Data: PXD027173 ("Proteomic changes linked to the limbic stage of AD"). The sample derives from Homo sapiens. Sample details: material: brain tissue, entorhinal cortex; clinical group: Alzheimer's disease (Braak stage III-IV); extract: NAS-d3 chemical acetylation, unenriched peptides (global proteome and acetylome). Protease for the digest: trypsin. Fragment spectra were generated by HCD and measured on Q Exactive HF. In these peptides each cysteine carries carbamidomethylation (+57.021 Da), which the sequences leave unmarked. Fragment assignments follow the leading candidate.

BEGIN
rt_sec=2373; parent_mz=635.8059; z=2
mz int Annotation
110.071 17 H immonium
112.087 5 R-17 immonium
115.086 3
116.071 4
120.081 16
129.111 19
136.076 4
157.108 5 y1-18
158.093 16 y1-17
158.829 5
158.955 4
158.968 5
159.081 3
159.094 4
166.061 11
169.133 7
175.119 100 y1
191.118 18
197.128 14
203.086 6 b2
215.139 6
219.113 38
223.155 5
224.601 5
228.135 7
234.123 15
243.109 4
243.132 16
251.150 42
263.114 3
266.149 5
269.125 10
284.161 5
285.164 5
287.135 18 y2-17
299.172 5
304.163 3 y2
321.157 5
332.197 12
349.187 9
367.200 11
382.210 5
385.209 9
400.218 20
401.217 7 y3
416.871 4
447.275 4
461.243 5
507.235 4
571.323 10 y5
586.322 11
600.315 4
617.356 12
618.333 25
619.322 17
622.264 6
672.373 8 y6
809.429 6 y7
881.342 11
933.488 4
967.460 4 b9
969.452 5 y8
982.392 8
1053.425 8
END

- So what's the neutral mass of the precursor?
  A neutral mass of 1269.597 Da follows from (m/z − 1.00728) × 2.

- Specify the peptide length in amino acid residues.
  11 residues.

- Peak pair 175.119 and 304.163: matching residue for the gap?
  The spacing of 129.044 matches glutamate (E), whose residue mass is 129.043.

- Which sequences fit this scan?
  MAVCHTAVPER
Probability: 0.99

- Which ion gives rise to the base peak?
  The annotation at m/z 175.119 is y1, which stands for the last residue (R), charge 1+.

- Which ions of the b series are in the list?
  b2 and b9.